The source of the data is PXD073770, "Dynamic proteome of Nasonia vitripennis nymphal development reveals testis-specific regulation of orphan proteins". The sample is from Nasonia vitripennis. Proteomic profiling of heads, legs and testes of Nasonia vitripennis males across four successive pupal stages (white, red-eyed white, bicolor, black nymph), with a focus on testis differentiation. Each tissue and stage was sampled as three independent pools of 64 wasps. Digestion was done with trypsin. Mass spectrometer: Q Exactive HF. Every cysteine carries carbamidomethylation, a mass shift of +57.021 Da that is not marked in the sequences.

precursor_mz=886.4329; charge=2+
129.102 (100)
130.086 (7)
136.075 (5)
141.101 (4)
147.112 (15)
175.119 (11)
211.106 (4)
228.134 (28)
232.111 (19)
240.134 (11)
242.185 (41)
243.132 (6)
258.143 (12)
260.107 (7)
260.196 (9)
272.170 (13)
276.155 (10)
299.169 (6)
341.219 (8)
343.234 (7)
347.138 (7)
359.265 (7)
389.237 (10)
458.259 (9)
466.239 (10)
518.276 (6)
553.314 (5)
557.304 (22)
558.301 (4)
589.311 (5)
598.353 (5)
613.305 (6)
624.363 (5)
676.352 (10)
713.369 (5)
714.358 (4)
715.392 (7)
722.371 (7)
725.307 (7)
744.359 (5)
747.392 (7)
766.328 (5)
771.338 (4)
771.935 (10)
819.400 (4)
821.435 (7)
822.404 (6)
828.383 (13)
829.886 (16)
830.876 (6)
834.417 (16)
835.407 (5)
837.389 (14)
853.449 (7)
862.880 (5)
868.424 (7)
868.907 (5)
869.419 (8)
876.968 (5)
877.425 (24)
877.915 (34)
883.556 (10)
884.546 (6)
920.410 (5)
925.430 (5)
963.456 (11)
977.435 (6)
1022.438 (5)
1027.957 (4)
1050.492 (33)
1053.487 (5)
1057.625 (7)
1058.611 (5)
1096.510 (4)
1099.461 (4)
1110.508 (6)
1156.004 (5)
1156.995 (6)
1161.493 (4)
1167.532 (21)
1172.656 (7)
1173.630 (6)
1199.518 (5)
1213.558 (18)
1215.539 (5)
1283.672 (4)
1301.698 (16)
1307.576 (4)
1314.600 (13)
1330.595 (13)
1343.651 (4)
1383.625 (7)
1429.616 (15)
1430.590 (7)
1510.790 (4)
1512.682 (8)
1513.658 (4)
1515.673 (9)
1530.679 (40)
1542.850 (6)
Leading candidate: LKTDTYSESASAELEK [firm]
Error: -0.6 ppm | Order taken from the database: none
Annotated peaks:
mz,ion
129.102,y1-H2O
130.086,y1-NH3
136.075,Imm-Y
147.112,y1
242.185,b2
258.143,y2-H2O
276.155,y2
343.234,b3
389.237,y3
458.259,b4
518.276,y4
589.311,y5
676.352,y6
722.371,b6
747.392,y7
829.886,y15²⁺
834.417,y8
877.425,precursor-H2O²⁺
877.915,precursor-NH3²⁺
963.456,y9
1050.492,y10
1096.510,b10
1213.558,y11
1314.600,y12
1383.625,b13
1429.616,y13
1512.682,y14-H2O
1513.658,y14-NH3
1530.679,y14
Further peaks fit a co-eluting peptide: VQLKEDSSPGKEIVLK, 2+, precursor 885.50. Ions: b2 228.134, y2 260.196, b3 341.219, y3 359.265, b5 598.353, y8 883.556, y10 1057.625, y11 1172.656, y12 1301.698